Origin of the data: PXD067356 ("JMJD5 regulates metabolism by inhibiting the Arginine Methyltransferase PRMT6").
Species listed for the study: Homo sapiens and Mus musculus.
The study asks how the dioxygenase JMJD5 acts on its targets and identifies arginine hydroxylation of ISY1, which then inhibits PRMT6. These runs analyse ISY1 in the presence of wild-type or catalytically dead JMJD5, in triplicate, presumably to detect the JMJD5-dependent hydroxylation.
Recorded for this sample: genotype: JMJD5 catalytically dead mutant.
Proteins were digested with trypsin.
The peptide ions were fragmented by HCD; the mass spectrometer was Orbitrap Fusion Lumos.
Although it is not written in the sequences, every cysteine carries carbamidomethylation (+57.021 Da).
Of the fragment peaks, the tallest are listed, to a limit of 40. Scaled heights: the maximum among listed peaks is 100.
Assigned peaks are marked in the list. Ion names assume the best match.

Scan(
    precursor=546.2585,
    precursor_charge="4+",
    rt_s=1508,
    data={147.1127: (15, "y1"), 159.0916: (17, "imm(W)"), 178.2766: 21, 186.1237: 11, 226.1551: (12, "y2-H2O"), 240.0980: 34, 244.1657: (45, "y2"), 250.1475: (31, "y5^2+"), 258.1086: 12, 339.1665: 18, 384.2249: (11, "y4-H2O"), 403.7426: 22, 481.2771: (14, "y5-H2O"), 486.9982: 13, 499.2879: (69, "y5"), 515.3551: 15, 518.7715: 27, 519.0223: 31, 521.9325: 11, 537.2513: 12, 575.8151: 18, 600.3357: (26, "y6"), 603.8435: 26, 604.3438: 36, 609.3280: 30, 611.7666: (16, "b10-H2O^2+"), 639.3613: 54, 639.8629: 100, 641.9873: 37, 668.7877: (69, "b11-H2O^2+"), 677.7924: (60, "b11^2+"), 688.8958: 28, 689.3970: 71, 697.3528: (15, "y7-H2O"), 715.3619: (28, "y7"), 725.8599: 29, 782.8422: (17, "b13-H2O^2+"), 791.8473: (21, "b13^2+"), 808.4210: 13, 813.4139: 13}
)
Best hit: EAWQSHRTDENIDTPGTPK
Estimated confidence: 90%
Molecular formula: C92H140N28O34 | Theoretical neutral mass: 2181.0087 Da | Bond coverage: 6 of 18 | Measured neutral mass: 2181.005 Da